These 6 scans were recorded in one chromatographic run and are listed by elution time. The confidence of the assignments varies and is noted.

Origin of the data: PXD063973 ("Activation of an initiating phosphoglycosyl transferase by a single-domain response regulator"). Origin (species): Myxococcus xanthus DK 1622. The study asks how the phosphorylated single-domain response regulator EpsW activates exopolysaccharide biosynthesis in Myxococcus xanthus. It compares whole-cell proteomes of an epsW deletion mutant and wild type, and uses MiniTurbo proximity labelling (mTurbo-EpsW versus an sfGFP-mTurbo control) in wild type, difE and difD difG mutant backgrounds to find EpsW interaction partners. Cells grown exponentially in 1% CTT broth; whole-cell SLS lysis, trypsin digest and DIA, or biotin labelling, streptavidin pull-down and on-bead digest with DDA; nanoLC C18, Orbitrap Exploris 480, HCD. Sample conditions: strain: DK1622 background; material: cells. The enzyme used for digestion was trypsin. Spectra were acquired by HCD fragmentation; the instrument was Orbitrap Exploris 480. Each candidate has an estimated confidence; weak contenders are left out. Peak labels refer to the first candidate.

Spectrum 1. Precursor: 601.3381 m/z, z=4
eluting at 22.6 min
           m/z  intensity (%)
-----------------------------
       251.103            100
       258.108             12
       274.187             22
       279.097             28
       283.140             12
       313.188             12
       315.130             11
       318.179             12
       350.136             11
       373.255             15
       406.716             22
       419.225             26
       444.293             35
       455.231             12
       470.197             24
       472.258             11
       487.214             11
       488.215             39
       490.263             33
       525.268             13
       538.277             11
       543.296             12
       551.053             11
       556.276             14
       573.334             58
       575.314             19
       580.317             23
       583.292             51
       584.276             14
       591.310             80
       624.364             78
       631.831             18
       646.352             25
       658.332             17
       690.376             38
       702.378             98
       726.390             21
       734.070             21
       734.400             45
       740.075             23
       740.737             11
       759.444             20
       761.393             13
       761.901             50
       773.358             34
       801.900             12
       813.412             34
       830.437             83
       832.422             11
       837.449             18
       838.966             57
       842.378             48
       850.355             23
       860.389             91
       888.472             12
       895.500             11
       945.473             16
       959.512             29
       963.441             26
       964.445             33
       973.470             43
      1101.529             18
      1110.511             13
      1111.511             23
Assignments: 313.188 (b3) | 624.364 (y12++) | 740.075 (y21+++) | 838.966 (y16++) | 895.500 (y17++)
Match: AIQDGKLPANFPLQRPQGPGVAK - 0.60; else something else - 0.40

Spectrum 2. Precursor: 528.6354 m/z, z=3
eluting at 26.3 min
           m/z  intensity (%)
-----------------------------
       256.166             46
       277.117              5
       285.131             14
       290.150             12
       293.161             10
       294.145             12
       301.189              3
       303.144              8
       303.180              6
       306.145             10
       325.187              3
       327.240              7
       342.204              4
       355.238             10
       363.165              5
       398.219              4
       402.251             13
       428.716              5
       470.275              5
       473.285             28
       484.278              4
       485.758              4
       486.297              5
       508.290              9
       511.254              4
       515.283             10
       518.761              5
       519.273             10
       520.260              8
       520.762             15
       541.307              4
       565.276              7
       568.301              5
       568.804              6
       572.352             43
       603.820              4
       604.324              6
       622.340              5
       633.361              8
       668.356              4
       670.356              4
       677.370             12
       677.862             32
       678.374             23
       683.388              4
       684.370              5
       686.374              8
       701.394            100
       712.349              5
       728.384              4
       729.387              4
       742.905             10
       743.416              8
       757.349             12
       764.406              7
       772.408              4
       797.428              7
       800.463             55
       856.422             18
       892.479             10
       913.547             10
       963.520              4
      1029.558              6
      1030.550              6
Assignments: 508.290 (y4) | 515.283 (y9++) | 622.340 (y11++) | 677.370 (y12-H2O++) | 677.862 (y12-NH3++) | 686.374 (y12++) | 742.905 (y13++) | 892.479 (y8) | 963.520 (b9) | 1029.558 (y9)
Match: VLQTLHDVGLGYIR - 0.90

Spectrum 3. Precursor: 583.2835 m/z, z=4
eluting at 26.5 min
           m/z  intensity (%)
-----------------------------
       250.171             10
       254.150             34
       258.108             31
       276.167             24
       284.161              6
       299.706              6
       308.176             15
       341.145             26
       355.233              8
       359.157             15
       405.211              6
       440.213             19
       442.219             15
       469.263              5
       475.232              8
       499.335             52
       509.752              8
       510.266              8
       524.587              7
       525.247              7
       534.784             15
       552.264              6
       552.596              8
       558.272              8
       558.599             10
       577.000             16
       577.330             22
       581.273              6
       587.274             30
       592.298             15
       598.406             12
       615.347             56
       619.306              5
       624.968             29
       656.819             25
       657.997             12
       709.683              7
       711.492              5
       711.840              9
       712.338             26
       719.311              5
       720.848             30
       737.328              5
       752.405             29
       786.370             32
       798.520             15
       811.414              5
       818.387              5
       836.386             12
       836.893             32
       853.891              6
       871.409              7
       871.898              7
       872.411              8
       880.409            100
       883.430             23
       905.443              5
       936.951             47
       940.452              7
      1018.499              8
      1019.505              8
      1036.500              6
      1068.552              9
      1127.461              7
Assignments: 258.108 (b3) | 276.167 (y2) | 308.176 (y5++) | 341.145 (b4-H2O) | 359.157 (b4) | 405.211 (y3) | 440.213 (b5-H2O) | 469.263 (y8++) | 524.587 (y13+++) | 534.784 (y9++) | 587.274 (y15+++) | 592.298 (y10++) | 615.347 (y5) | 624.968 (y16+++) | 656.819 (y11++) | 657.997 (y17+++) | 711.840 (y12-H2O++) | 712.338 (y12-NH3++) | 720.848 (y12++) | 752.405 (y6) | 786.370 (y13++) | 836.893 (y14++) | 871.409 (y15-H2O++) | 871.898 (y15-NH3++) | 872.411 (b9-H2O) | 880.409 (y15++) | 936.951 (y16++)
Match: DAATVISTMQEDMGKHPIETR - 0.99

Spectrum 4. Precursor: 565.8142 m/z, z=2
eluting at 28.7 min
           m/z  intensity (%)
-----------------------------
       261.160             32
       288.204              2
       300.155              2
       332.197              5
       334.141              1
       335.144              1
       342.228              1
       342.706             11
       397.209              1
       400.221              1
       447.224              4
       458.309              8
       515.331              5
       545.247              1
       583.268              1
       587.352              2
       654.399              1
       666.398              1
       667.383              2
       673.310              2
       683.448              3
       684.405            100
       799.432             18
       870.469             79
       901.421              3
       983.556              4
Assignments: 261.160 (b2) | 300.155 (internal-LEG) | 342.706 (y6++) | 397.209 (internal-LEGP) | 447.224 (b4) | 458.309 (y4) | 587.352 (y5) | 666.398 (y6-H2O) | 667.383 (y6-NH3) | 684.405 (y6) | 870.469 (y8) | 983.556 (y9)
Match: FLEGPEVLAR - 0.60; else FLEGEPVLAR - 0.15; else something else - 0.25
These differ by one swap of neighbours.
Probable co-eluting peptide: RMAGEQIDIPVIIGGK, 3+, precursor 566.32. Ions: 545.247 (b5) | 673.310 (b6) | 683.448 (y7) | 901.421 (b8)

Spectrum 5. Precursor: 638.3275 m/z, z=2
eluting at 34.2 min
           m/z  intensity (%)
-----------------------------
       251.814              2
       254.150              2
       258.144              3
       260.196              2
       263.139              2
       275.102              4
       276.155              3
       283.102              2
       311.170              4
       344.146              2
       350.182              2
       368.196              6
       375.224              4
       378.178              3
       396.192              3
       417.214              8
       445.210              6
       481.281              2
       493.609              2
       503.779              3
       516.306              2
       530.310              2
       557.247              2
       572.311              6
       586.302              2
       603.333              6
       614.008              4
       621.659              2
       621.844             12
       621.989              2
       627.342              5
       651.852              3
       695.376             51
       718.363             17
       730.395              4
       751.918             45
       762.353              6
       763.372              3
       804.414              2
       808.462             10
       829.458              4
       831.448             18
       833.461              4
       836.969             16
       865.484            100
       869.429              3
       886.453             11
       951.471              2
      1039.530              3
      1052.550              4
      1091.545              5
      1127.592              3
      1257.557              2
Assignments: 258.144 (y2-H2O) | 275.102 (b2) | 276.155 (y2) | 375.224 (y3) | 417.214 (a4) | 445.210 (b4) | 586.302 (y5-NH3) | 603.333 (y5) | 718.363 (y6) | 831.448 (y7)
Match: (pyro)-QYGLIDEVVEK - 0.90

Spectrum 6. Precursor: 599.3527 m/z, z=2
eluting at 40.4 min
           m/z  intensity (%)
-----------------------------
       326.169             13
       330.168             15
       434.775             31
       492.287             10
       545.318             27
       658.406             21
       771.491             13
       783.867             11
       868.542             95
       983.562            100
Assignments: 326.169 (internal-IDP) | 330.168 (b3) | 434.775 (y7++) | 492.287 (y8++) | 545.318 (y4) | 658.406 (y5) | 771.491 (y6) | 868.542 (y7) | 983.562 (y8)
Match: TIDPLLAWLR - 0.99